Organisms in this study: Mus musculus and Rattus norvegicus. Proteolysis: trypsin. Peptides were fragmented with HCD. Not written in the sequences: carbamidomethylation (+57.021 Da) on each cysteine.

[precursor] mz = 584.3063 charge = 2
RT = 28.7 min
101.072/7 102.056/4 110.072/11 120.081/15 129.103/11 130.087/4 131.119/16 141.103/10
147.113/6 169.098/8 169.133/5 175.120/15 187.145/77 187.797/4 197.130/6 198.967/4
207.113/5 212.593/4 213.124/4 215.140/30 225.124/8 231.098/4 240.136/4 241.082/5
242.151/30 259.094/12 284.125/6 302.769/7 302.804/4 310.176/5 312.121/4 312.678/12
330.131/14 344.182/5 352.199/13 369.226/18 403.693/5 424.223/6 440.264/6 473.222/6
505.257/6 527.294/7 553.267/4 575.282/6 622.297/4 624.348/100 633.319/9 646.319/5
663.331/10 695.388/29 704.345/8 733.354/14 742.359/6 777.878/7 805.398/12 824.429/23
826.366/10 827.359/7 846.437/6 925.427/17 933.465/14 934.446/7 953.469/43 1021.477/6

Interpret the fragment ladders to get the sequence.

For precursor m/z 584.3063 and charge 2+: neutral mass 1166.598 Da.

y ladder, starting at 19.018 for water plus a proton, read from the C-terminus:
y1 175.120: +156.102 = R
y3 369.226: +194.106 = a gap consistent with P + P
y4 440.264: +71.038 = A
y5 527.294: +87.030 = S
y6 624.348: +97.054 = P
y7 695.388: +71.040 = A
y8 824.429: +129.041 = E
y9 953.469: +129.040 = E
Last y -> MH+ (whole peptide): 214.14 = perhaps L/I + T (order unknown)

For the b series, read from the N-terminus and start from a proton (1.007):
b2 215.140: +214.133 = perhaps L/I + T (order unknown)
b3 344.182: +129.042 = E
b4 473.222: +129.040 = E

What the steps support is <214.133>EEAPSA<194.106>R; they leave the rest open.

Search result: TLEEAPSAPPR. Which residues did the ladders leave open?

214.133 = TL (calculated 214.132)
194.106 = PP (calculated 194.106)
Whole peptide: calculated 1166.593 Da, measured 1166.598.

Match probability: 99%
Annotated peaks: imm(E) 102.06; AP-CO internal 141.10; AP internal 169.10; y1 175.12; a2 187.15; b2-H2O 197.13; b2 215.14; EE-CO internal 231.10; EE-H2O internal 241.08; EE internal 259.09; EEA-H2O internal 312.12; y6++ 312.68; EEA internal 330.13; b3 344.18; y3-NH3 352.20; y3 369.23; y4 440.26; b4 473.22; y5 527.29; y6 624.35; y7 695.39; y8 824.43; y9 953.47
Likely interfering peptide: LQVASDENYK/2 at m/z 583.79, with y1 147.11; b2 242.15; y2 310.18; y3 424.22; y4 553.27; y7 826.37; y8 925.43